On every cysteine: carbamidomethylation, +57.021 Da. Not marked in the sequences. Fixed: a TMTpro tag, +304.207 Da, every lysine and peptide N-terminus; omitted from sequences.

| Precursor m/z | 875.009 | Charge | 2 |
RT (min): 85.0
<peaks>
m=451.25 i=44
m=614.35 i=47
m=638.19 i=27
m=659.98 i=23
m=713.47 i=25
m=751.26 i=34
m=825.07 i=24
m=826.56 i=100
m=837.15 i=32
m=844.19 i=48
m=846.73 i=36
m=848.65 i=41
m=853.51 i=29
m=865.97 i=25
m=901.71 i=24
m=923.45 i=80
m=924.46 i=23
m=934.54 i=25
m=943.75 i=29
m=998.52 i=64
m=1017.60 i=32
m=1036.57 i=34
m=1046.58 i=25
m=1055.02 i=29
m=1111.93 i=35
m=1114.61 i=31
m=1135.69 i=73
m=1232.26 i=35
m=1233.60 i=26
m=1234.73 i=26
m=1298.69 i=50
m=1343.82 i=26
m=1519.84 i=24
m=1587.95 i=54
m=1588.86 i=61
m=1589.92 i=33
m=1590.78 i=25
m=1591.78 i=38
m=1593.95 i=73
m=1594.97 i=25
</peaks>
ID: TMTLGDIVYK [near certain]
Modifications: only the fixed ones
Molecular formula: C67[13C]14H135N13[15N]4O22S
Share of listed intensity explained: 40%
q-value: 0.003
Taxon: Mus musculus
Neutral mass: 1748.003 Da
Cleavage: one end was not made by the enzyme
Peak labels: 826.56 y4, 923.45 b6, 1135.69 b8, 998.52 y6, 1298.69 b9, 614.35 y2, 451.25 y1, 1036.57 b7, 638.19 b3, 1343.82 y9, 713.47 y3, 865.97 parent-H2O^2, 924.46 b6 M+1

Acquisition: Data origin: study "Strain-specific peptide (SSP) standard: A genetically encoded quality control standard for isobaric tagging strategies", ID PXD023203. Sample organism: Mus musculus. A TMTpro 16-plex reference sample built from liver proteomes of eight genetically divergent mouse strains serves as a standard to measure reporter-ion interference, using peptides carrying strain-specific missense variants. The same mixed standard was injected in triplicate with three acquisition methods (high-resolution MS2, SPS-MS3, real-time-search MS3), each with and without FAIMS ion mobility. Mouse liver proteins digested with trypsin, peptides labelled with TMTpro 16-plex, pooled 1:1 across channels, C18 SPE; Orbitrap Eclipse LC-MS with hrMS2, SPS-MS3 or RTS-MS3 acquisition, with or without FAIMS. Conditions of this sample: material: liver; mixed channels: liver from 8 mouse strains (129S1/SvImJ, A/J, C57BL/6J, CAST/EiJ, NOD/ShiLtJ, NZO/HlLtJ, PWK/PhJ, WSB/EiJ). Enzymatic digestion was performed using trypsin. The peptide ions were fragmented by CID; the mass spectrometer was Orbitrap Eclipse. Low-resolution MS/MS; allow 0.5 m/z on fragment masses.